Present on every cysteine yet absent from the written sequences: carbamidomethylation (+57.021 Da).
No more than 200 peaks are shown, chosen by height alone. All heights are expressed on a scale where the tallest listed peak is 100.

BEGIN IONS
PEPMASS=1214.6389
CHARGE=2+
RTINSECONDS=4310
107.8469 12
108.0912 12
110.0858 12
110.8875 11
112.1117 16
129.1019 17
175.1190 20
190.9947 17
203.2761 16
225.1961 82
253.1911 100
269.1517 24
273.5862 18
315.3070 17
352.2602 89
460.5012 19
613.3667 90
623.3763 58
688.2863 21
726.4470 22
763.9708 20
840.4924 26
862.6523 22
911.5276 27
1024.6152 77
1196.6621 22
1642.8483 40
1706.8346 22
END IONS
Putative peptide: [Delta:H(2)C(2)]-LIVVDGVFSM[Oxidation]EGDLANLPEIVR, fairly high, 90%
Precursor mass error: -3.6 ppm; Intensity explained: 74%; Cleavages seen: 11 of 21; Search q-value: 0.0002
Ion assignments: y1 175.1190, y5 613.3667, y6 726.4470, y7 840.4924, y8 911.5276, y9 1024.6152, y11 1196.6621, y15 1706.8346, b2 253.1911, b3 352.2602, b6 623.3763, y15-64 1642.8483, a1 112.1117, a2 225.1961

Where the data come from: Taxonomy: Prevotella intermedia ATCC 25611 = DSM 20706. Conditions of this sample: strain: ATCC 25611; medium: brain-heart infusion and tryptic soy broth with hemin, vitamin K and cysteine; time: 24 h growth. The sample was digested using trypsin. Instrument | Orbitrap Fusion Lumos.